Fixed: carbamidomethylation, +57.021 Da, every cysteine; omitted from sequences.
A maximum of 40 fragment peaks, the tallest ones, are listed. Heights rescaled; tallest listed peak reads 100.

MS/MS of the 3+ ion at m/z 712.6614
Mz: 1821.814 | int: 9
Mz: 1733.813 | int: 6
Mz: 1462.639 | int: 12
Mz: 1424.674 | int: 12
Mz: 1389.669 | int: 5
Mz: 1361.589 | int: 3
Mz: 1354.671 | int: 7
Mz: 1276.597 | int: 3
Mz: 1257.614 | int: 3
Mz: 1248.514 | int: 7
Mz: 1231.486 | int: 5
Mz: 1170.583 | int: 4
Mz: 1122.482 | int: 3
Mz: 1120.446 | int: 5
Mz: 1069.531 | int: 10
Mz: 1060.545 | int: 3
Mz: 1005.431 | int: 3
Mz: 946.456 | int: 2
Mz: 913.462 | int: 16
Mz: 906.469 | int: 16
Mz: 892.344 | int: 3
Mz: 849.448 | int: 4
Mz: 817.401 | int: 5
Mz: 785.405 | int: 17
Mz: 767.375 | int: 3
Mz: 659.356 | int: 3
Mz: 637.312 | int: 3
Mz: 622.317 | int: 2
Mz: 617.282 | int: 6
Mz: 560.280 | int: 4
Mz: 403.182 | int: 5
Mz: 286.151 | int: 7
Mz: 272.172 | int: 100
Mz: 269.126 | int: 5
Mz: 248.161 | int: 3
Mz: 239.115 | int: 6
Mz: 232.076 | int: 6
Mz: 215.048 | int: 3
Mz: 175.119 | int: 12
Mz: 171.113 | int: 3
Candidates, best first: {"ACK[Carbamyl]TIQDICDHHVQDPR": "40%", "none of these": "60%"}
Measured neutral mass: 2134.962 Da
Fragment assignments:
272.172  y(2)
175.119  y(1)
232.076  b(2)
1733.813  y(14)
403.182  b(3)
1276.597  y(10)

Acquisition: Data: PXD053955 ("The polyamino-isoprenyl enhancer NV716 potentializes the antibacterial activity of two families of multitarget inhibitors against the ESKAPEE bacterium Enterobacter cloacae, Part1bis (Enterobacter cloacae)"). Source organism: Enterobacter cloacae. Experimental condition: strain: ATCC 23355; material: cell lysate; extract: streptavidin enrichment of click-labelled proteins. The protease used was trypsin. The experiment used Q Exactive Plus as its mass spectrometer. Processing: isotope clusters collapsed and converted to charge 1; other peaks left as measured.